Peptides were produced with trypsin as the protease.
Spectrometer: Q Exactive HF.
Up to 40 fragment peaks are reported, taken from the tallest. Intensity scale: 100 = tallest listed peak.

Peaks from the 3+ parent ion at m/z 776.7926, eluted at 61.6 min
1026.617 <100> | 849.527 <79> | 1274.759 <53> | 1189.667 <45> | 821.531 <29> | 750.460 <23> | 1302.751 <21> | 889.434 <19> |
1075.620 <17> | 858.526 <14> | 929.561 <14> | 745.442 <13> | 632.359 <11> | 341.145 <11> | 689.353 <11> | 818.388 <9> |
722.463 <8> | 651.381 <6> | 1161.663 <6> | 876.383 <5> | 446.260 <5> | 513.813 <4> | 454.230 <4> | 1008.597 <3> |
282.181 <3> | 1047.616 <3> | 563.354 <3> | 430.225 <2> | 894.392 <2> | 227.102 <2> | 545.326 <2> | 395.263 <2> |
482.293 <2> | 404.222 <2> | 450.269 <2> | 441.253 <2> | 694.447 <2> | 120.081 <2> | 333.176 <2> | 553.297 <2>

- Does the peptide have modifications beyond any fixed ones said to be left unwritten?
  No.

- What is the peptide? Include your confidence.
  1. GLNRPLVVPENLPALLSVLGEK (confidence 99%)

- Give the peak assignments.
    227.102 int. PE
  282.181 int. LPA
  333.176 y3
  341.145 int. PEN
  395.263 int. LPAL
  441.253 b4
  446.260 y4
  454.230 int. PENL
  482.293 int. PALLS
  513.813 y10^2+
  545.326 y5
  632.359 y6
  722.463 a7
  745.442 y7
  750.460 b7
  821.531 a8
  849.527 b8
  858.526 y8
  929.561 y9
  1008.597 y10-H2O
  1026.617 y10
  1075.620 b10
  1161.663 a11
  1189.667 b11
  1274.759 a12
  1302.751 b12

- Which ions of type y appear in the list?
  y3, y4, y5, y6, y7, y8, y9 and y10.

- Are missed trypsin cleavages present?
  None.

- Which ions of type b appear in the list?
  b4, b7, b8, b10, b11 and b12.